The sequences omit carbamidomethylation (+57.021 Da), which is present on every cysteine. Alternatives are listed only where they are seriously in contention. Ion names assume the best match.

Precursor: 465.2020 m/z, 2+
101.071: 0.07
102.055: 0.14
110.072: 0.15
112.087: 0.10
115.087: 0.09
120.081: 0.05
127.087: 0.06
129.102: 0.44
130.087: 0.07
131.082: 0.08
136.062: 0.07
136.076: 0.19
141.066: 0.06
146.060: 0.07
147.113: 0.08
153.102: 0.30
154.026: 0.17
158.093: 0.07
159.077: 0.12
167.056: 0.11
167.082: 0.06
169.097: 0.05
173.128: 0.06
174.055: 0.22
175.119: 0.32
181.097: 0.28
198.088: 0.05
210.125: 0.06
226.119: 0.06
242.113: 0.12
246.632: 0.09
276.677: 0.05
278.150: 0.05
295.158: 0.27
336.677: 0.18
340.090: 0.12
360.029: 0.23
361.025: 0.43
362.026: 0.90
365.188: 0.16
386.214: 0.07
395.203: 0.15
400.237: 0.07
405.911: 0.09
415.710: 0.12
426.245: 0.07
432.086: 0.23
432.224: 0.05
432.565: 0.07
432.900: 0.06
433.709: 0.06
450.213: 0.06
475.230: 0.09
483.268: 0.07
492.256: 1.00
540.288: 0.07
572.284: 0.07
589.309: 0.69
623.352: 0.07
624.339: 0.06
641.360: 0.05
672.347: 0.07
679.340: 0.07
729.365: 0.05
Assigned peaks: 175.119 -> y1 +R, 395.203 -> y3 +GY, 492.256 -> y4 +P, 246.632 -> y4(2+), 589.309 -> y5 +P, 295.158 -> y5(2+), 159.077 -> b2 +TG, 340.090 -> b3 +T[Phospho], 158.093 -> y1-NH3, 475.230 -> y4-NH3, 572.284 -> y5-NH3, 672.347 -> y6-H3PO4, 336.677 -> y6-H3PO4(2+), 729.365 -> y7-H3PO4, 365.188 -> y7-H3PO4(2+), 141.066 -> b2-H2O, 242.113 -> b3-H3PO4, 131.082 -> a2, 415.710 -> precursor-H3PO4(2+), 112.087 -> imm(R-NH3), 136.076 -> imm(Y)
Candidates, best first:
1. TGT[Phospho]PPGYR at M+1 90%
2. Y[Phospho]PPVAM[Oxidation]R 5%
Formula: C37H58N11O15P | Theoretical neutral mass: 927.3851 Da | Bonds covered: 5 of 7 | Measured neutral mass: 928.389 Da (M+1 peak) | Residues the ladder does not order: T1-G2, G6-Y7

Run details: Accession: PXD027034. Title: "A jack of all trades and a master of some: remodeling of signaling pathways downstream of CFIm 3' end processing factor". Taxonomy: Homo sapiens. Sample details: material: cultured cells (cell line). Run on Q Exactive HF.